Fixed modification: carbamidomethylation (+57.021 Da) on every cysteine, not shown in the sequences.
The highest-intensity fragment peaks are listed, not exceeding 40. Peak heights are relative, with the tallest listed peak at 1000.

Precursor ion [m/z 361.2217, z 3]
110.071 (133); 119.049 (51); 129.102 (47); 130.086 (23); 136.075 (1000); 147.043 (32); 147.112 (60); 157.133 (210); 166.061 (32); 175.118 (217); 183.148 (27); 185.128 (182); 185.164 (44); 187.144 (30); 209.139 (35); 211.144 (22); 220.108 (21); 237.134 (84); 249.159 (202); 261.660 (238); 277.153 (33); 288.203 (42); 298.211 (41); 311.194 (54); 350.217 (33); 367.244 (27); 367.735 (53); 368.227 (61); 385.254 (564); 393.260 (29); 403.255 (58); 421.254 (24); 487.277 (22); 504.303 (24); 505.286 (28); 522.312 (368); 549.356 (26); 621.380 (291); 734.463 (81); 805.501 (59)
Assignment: YLALVHPLR [moderate]; else YLAIVHPLR [very weak]
Mass alone cannot separate the I and L versions.
Precursor neutral mass: 1080.643 Da
Assigned peaks for the first candidate: 110.07: Imm-H, 136.08: Imm-Y, 157.13: internal-LA-CO, 175.12: y1, 183.15: internal-PL-CO, 185.13: internal-LA, 209.14: internal-VH-CO, 211.14: internal-PL, 237.13: internal-VH, 249.16: a2, 261.66: y4²⁺, 277.15: b2, 288.20: y2, 298.21: internal-LAL, 311.19: y5²⁺, 350.22: internal-LVH, 367.24: y3-H2O, 367.74: y6²⁺, 368.23: y3-NH3, 385.25: y3, 403.26: y7²⁺, 421.25: internal-ALVH, 504.30: y4-H2O, 505.29: y4-NH3, 522.31: y4, 621.38: y5, 734.46: y6, 805.50: y7

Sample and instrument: This one is from Homo sapiens. Experimental condition: clinical group: histologically normal; time: adult; material: platelets; extract: SDS-PAGE gel protein fractionation; method: gel fractionation, LTQ Orbitrap Elite; fraction: 13. Proteolytic enzyme: trypsin. Fragmentation = HCD.